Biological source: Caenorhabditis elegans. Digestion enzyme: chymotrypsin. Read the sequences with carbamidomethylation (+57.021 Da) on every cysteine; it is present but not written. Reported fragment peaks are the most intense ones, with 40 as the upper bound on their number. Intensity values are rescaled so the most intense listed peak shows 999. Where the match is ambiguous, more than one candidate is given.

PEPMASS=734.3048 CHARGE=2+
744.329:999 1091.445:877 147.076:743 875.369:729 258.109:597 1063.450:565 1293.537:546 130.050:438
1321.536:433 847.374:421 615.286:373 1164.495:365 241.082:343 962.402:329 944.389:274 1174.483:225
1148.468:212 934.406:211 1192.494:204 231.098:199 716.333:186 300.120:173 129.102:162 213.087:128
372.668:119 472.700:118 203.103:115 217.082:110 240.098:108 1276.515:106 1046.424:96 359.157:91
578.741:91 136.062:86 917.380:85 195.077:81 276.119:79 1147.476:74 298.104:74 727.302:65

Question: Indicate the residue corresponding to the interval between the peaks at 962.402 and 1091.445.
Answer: The separation is 129.043, consistent with glutamate (E) at residue mass 129.043.

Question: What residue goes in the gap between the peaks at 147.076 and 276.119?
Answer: Between the peaks lies a gap of 129.043, matching glutamate (E), for which the residue mass is 129.043.

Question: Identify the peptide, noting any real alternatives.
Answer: RQSGGEEMSETEQ
Conf.: 99%

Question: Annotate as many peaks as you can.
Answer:
130.050,y1-NH3
147.076,y1
203.103,int ET-CO
213.087,int ET-H2O
217.082,int SE
231.098,int ET
258.109,y2-H2O
276.119,y2
359.157,y3-H2O
372.668,b7(2+)
472.700,b9-H2O(2+)
615.286,b6
716.333,a7
727.302,b7-NH3
744.329,b7
847.374,a8
875.369,b8
934.406,a9
944.389,b9-H2O
962.402,b9
1063.450,a10
1091.445,b10
1164.495,a11
1174.483,b11-H2O
1192.494,b11
1293.537,a12
1321.536,b12

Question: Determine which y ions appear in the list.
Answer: y1 and y2.

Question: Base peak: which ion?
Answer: The m/z 744.329 peak is b7, meaning the first 7 residues (RQSGGEE), charge 1+.

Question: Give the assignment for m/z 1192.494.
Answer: The ion b11 accounts for m/z 1192.494: the first 11 residues (RQSGGEEMSET), charge 1+.

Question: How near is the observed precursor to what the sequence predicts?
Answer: The mass error is +0.5 ppm, as the calculated m/z is 734.3045.